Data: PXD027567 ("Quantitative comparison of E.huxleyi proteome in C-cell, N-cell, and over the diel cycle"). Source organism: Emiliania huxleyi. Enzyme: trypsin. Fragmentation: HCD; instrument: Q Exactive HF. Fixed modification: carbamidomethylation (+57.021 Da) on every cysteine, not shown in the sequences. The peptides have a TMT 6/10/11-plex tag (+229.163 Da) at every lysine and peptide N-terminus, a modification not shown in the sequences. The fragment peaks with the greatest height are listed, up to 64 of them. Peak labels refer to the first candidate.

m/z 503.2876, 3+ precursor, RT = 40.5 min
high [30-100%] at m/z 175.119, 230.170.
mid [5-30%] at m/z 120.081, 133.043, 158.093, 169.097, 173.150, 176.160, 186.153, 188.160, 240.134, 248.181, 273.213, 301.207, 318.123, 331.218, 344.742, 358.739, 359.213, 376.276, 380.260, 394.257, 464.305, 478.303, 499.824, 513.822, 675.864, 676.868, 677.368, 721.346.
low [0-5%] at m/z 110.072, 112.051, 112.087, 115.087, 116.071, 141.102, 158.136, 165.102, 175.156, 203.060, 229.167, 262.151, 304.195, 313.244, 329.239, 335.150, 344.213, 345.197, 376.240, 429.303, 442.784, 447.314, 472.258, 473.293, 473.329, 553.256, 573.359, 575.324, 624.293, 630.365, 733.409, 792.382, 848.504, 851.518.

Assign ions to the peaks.
y1 +R 175.119 | y2 +C 335.150 | y4 +AF 553.256 | y5 +A 624.293 | y6 +P 721.346 | y7 +A 792.382 | y8++ +K 575.324 | b1 +E 359.213 | b2++ +K 358.739 | b3++ +A 394.257 | b4++ +P 442.784 | b5++ +A 478.303 | b6++ +A 513.822 | y1-NH3 158.093 | y2-NH3 318.123 | a1 331.218 | APA internal 240.134 | Imm-R-NH3 112.087 | Imm-F 120.081 | Imm-C(cam) 133.043 | cleaved tag 230.170

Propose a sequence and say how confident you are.
EKAPAAFCR
Chance of being right: 0.99

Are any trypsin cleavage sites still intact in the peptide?
1, on the C-terminal side of K2.